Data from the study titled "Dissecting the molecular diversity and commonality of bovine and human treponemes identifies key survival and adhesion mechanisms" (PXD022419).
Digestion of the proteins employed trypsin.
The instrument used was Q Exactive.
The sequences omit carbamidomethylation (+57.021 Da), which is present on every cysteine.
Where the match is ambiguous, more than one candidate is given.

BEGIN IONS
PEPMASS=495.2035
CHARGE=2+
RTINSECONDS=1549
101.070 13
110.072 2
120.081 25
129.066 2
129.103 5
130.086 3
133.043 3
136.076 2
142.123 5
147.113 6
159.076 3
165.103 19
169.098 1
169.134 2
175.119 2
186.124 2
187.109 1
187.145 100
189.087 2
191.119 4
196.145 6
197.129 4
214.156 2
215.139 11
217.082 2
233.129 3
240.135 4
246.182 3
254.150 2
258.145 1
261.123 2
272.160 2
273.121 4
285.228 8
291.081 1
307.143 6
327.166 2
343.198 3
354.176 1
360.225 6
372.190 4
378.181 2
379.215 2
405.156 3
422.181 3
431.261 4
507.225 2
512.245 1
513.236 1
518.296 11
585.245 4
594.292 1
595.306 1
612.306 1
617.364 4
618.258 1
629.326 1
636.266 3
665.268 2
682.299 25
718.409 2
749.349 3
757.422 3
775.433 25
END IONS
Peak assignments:
immonium F: 120.081
immonium C(cam): 133.043
immonium Y: 136.076
y1: 175.119
b3: 405.156
y3: 422.181
y4: 585.245
y5-NH3: 665.268
y5: 682.299
Proposed peptides:
#1 FCPYCSR: 0.95
Modifications: only the fixed ones
Chemical formula: C42H60N12O12S2
Monoisotopic mass: 988.3895 Da
Share of listed intensity explained: 18%
Backbone bonds with an ion: 4 of 6
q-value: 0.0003
Observed mass: 988.392 Da
Residues the ladder does not order: F1-C2, C5-S6
Likely also present: TLGTVSANVK [z=2] - y1 147.113, b2 215.139, y2 246.182, b3 272.160, y3 360.225, y4 431.261, y5 518.296, y6 617.364, y7 718.409, y8 775.433